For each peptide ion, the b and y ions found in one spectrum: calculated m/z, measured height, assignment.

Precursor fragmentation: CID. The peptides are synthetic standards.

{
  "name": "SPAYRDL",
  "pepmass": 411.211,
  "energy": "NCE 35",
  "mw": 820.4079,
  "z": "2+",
  "data": [[185.092, 320, "b2"], [247.129, 20, "y2"], [256.129, 210, "b3"], [319.169, 220, "y5^2"], [345.664, 100, "b6^2"], [367.695, 999, "y6^2"], [403.230, 200, "y3"], [419.193, 20, "b4"], [566.293, 440, "y4"], [575.294, 30, "b5"], [637.330, 919, "y5"], [690.321, 20, "b6"], [734.383, 40, "y6"]]
}

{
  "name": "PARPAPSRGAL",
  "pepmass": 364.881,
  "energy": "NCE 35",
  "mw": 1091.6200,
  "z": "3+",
  "data": [[132.102, 20, "y1"], [169.097, 20, "b2"], [211.629, 40, "b4^2"], [247.148, 160, "b5^2"], [295.674, 20, "b6^2"], [300.677, 230, "y6^2"], [325.198, 40, "b3"], [417.241, 20, "b8^2"], [462.772, 110, "y9^2"], [481.270, 180, "b10^2"], [493.288, 150, "b5"], [498.291, 999, "y10^2"], [503.294, 110, "y5"], [600.346, 140, "y6"], [768.436, 20, "y8"]]
}

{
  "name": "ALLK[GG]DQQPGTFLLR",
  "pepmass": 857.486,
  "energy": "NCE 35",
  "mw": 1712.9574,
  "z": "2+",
  "data": [[288.203, 20, "y2"], [298.213, 10, "b3"], [401.287, 60, "y3"], [540.350, 70, "b4"], [548.355, 100, "y4"], [649.403, 20, "y5"], [655.377, 90, "b5"], [706.425, 40, "y6"], [708.883, 220, "y11^2"], [765.425, 200, "y12^2"], [783.436, 80, "b6"], [803.477, 999, "y7"], [821.967, 10, "y13^2"], [911.495, 400, "b7"], [931.536, 160, "y8"], [1008.547, 10, "b8"], [1059.595, 160, "y9"], [1065.569, 10, "b9"], [1166.616, 40, "b10"], [1174.621, 270, "y10"], [1313.685, 50, "b11"], [1416.759, 30, "y11"], [1426.769, 30, "b12"], [1539.853, 60, "b13"]]
}

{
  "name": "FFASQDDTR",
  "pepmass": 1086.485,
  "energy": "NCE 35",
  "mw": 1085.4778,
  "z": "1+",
  "data": [[366.181, 20, "b3"], [391.194, 999, "y3"], [453.213, 80, "b4"], [506.221, 180, "y4"], [581.272, 140, "b5"], [634.279, 210, "y5"], [696.299, 250, "b6"], [721.311, 569, "y6"], [792.348, 839, "y7"], [811.326, 120, "b7"], [912.373, 250, "b8"], [939.417, 330, "y8"]]
}